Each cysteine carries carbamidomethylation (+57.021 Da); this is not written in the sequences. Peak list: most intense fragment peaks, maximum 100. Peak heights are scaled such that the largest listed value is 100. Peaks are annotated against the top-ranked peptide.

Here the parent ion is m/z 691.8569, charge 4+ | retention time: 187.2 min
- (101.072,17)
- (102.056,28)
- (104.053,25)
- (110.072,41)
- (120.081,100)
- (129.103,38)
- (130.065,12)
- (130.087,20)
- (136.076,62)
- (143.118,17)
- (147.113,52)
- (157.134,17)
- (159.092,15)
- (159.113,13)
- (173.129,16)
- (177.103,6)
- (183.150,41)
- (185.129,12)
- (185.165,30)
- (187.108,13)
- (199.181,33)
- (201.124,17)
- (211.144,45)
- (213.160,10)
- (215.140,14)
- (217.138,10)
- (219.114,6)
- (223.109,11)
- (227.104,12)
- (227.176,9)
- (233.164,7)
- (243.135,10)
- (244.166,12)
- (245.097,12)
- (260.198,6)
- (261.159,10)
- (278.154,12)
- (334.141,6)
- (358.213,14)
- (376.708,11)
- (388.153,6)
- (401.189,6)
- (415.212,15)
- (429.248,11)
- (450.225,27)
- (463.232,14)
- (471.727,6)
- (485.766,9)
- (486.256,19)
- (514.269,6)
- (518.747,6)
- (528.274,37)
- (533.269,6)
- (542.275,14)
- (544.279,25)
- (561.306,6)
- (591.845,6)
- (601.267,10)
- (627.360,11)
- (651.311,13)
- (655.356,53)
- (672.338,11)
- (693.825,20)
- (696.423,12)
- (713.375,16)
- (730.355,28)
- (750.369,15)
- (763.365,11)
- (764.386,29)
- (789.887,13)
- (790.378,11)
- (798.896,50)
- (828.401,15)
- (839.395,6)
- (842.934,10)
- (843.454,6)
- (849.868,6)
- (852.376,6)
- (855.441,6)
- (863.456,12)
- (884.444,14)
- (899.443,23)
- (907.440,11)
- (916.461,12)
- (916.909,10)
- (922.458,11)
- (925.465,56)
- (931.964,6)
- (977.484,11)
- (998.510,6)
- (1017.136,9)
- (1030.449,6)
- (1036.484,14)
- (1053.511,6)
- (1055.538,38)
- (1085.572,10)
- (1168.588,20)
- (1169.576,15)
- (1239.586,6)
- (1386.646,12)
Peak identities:
101.072 imm(Q)
104.053 imm(M)
110.072 imm(H)
120.081 imm(F)
129.103 y1-18
130.087 y1-17
136.076 imm(Y)
147.113 y1
157.134 a2
183.150 int. IP-28
185.129 b2
211.144 int. IP
219.114 int. FA
233.164 int. LF-28
245.097 int. PM[+15.9949]
261.159 int. LF
278.154 y2
334.141 int. FAD
358.213 int. PLF
376.708 b7(2+)
415.212 y3
429.248 int. PLFA
450.225 b8(2+)
463.232 y8(2+)
486.256 y4
514.269 int. PM[+15.9949]VGI
518.747 y9-17(2+)
528.274 b10(2+)
542.275 b5
544.279 int. PLFAD
627.360 a6
655.356 b6
672.338 int. PLFADQ
693.825 y12(2+)
713.375 y6
750.369 y13(2+)
789.887 y14-18(2+)
790.378 y14-17(2+)
798.896 y14(2+)
828.401 y7
855.441 y15(2+)
899.443 b8
907.440 y8-18
925.465 y8
998.510 b9
1036.484 y9-17
1053.511 y9
1055.538 b10
1239.586 y11
1386.646 y12
Best hit: AIYHGIPM[+15.9949]VGIPLFADQPDNIAHMK (99%)
Modifications: oxidation on M8
Molecular formula: C126H194N32O34S2
Calculated monoisotopic mass: 2763.3877 Da
Error: +3.9 ppm
Protein: UDP-glucuronosyltransferase 2B7 (UGT2B7, P16662)
Location: 383-407
Precursor neutral mass: 2763.398 Da

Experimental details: The sample is from Homo sapiens. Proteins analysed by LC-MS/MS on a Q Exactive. Conditions of this sample: method: Q Exactive, LC-MS/MS. Fragmentation = HCD.